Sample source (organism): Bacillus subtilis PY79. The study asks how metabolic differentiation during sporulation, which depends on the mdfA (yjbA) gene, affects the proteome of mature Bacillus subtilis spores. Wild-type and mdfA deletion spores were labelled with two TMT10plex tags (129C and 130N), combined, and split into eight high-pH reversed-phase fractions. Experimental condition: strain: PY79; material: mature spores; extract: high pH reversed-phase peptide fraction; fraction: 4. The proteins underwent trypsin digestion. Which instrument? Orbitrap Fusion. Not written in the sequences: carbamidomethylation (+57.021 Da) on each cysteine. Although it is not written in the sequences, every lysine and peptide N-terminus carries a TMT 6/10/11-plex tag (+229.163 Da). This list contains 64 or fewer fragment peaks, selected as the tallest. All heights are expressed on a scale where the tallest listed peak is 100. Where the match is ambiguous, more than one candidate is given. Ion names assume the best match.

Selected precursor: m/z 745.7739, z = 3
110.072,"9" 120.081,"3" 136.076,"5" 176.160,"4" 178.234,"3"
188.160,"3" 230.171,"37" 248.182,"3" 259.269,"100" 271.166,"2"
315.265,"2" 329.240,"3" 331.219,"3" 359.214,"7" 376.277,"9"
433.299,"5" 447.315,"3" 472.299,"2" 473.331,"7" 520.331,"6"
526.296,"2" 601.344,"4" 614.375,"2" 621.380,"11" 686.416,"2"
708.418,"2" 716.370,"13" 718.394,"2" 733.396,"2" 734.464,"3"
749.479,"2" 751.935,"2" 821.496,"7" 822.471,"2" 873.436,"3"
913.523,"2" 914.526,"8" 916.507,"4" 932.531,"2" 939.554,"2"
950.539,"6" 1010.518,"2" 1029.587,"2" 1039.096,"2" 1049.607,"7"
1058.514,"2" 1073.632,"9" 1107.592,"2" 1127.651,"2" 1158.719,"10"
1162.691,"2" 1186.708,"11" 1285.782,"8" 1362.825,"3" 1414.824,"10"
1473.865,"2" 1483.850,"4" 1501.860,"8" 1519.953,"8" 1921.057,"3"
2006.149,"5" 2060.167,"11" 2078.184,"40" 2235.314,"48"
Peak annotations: y1+ = 376.277, y2+ = 433.299, y3+ = 520.331, y4+ = 621.380, y5+ = 734.464, y6+ = 821.496, y7+ = 950.539, y8+ = 1049.607, y9+ = 1162.691, y10+ = 1519.953, b1+ = 359.214, b2+ = 472.299, b3+ = 601.344, b4+ = 716.370, b5+ = 1073.632, b6+ = 1186.708, b7+ = 1285.782, b8+ = 1414.824, b9+ = 1501.860, y7-H2O+ = 932.531, b9-H2O+ = 1483.850, a1+ = 331.219, a6+ = 1158.719, a9+ = 1473.865, precursor+ = 2235.314, intact tag = 230.171
Peptide: ELEDKIVESITSGK (confident, 99%)
PTMs: only the fixed ones | Elemental formula: C90[13C]12H174N19[15N]3O32 | Precursor mass error: +0.9 ppm | Bond coverage: 13 of 13 | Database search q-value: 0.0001 | From protein: Sporulation-specific transcription factor SpoVIF (spoVIF, O31625) | Observed mass: 2234.300 Da